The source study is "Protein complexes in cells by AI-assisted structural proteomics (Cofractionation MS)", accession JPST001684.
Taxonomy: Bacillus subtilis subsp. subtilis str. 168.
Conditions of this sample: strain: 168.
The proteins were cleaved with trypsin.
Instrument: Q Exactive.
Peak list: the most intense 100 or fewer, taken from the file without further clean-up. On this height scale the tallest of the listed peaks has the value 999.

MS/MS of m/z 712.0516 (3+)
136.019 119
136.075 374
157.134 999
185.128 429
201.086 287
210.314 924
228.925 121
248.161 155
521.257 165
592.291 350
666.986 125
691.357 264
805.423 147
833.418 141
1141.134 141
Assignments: immonium Y (136.08) | a2 (157.13) | b2 (185.13) | internal AE (201.09) | y2 (248.16) | y5 (521.26) | y6 (592.29) | y7 (691.36) | a9 (805.42) | b9 (833.42)
Candidates, best first:
  AIYSANAAAIAIAEIVAGSETK (probable)
Elemental formula: C94H156N24O32
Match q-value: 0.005
Protein match: D-alanyl-D-alanine carboxypeptidase DacA (dacA, P08750)
Residues: 128-149
Peptide ends: one end was not made by the enzyme